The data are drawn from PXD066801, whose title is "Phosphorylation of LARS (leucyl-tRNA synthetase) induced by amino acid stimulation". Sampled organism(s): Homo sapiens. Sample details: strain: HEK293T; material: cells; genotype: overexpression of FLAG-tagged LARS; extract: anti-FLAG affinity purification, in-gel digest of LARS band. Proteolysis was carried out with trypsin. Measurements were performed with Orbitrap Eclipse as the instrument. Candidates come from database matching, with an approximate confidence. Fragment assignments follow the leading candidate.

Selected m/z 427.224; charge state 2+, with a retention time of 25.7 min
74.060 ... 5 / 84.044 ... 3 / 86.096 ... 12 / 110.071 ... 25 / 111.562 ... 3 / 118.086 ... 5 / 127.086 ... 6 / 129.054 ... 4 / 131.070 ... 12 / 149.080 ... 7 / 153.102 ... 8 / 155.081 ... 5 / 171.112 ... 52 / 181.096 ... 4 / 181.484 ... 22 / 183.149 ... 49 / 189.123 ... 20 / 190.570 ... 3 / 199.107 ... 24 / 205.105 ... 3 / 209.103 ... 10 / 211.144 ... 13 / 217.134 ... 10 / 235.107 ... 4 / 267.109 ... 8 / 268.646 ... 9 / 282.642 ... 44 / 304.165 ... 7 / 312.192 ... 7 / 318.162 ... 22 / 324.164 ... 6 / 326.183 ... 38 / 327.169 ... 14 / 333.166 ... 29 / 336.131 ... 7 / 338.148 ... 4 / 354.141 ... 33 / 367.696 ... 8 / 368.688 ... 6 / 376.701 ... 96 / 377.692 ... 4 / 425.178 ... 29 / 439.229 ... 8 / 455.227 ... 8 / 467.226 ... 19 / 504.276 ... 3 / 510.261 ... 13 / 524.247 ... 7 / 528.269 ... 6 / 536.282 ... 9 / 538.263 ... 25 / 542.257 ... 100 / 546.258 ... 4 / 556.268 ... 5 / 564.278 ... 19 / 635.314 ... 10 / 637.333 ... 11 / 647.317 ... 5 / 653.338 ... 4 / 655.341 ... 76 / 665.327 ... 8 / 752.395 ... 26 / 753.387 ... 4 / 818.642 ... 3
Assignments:
118.086,y1+
189.123,y2+
326.183,y3+
455.227,y4+
542.257,y5+
655.341,y6+
752.395,y7+
376.701,y7++
199.107,b2+
312.192,b3+
528.269,b5+
665.327,b6+
333.166,b6++
368.688,b7++
524.247,y5-H2O+
637.333,y6-H2O+
367.696,y7-H2O++
181.096,b2-H2O+
510.261,b5-H2O+
647.317,b6-H2O+
324.164,b6-H2O++
74.060,a1+
171.112,a2+
183.149,internal-PI-CO
209.103,internal-HA
211.144,internal-PI
267.109,internal-EH
336.131,internal-SEH-H2O
338.148,internal-EHA
354.141,internal-SEH
425.178,internal-SEHA
467.226,internal-ISEH
564.278,internal-PISEH
635.314,internal-PISEHA
84.044,immonium E-H2O
86.096,immonium L/I
110.071,immonium H
Matches:
- TPISEHAV | 99%
Elemental formula: C37H60N10O13 | Observed mass: 852.433 Da | Cleavage: one end was not made by the enzyme